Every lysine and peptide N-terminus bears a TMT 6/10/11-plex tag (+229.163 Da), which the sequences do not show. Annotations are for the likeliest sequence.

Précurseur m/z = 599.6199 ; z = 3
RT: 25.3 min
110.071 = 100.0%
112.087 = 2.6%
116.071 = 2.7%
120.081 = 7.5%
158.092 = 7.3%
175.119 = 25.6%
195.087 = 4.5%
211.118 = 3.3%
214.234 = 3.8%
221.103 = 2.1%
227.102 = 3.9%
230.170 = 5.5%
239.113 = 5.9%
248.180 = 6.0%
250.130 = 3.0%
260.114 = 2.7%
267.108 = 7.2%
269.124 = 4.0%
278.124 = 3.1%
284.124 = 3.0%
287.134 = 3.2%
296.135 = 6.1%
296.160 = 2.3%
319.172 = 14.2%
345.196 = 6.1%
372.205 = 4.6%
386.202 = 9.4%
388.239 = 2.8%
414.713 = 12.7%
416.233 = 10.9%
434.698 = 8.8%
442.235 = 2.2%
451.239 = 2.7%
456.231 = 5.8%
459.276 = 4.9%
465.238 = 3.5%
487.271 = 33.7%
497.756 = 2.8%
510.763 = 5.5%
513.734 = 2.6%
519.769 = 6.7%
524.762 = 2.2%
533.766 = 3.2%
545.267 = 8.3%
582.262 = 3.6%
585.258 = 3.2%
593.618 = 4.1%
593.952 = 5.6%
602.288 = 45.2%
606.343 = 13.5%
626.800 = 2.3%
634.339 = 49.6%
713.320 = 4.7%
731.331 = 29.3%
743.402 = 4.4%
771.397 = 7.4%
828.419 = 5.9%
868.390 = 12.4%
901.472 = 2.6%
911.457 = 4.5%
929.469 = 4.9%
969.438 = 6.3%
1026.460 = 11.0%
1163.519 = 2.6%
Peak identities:
* 175.119 = y1 +R
* 319.172 = y3 +GS
* 545.267 = y5 +PE
* 602.288 = y6 +G
* 731.331 = y7 +E
* 868.390 = y8 +H
* 434.698 = y8(2+)
* 969.438 = y9 +T
* 1026.460 = y10 +G
* 513.734 = y10(2+)
* 1163.519 = y11 +H
* 582.262 = y11(2+)
* 345.196 = b1 +D
* 416.233 = b2 +A
* 487.271 = b3 +A
* 634.339 = b4 +F
* 771.397 = b5 +H
* 386.202 = b5(2+)
* 828.419 = b6 +G
* 414.713 = b6(2+)
* 929.469 = b7 +T
* 465.238 = b7(2+)
* 533.766 = b8(2+) +H
* 626.800 = b10(2+) +EG
* 158.092 = y1-17
* 585.258 = y6-17
* 713.320 = y7-18
* 911.457 = b7-18
* 456.231 = b7-18(2+)
* 524.762 = b8-18(2+)
* 388.239 = a2
* 459.276 = a3
* 606.343 = a4
* 743.402 = a5
* 901.472 = a7
* 593.618 = precursor-18(3+)
* 195.087 = int. HG
* 211.118 = int. TH-28
* 221.103 = int. TH-18
* 227.102 = int. PE
* 239.113 = int. TH
* 267.108 = int. HE
* 278.124 = int. HGT-18
* 284.124 = int. EGP
* 296.135 = int. HGT
* 110.071 = imm H
* 112.087 = imm R-17
* 120.081 = imm F
* 230.170 = whole tag
* 593.952 = precursor-18(3+) 13C
Peptide: DAAFHGTHEGPEGSR, 99%
Elemental formula: C73[13C]4H114N23[15N]O26
Theoretical neutral mass: 1795.8441 Da
Mass error: -3.4 ppm
Intensity explained: 91%

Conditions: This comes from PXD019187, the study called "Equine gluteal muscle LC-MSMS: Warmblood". The material is from Equus caballus. The sample: strain: Warmblood; material: gluteus medius muscle; mixed groups: myofibrillar myopathy and control horses in one TMT10 set; extract: RIPA buffer protein extract, tryptic peptides. Digested with trypsin. Source instrument: Q Exactive HF.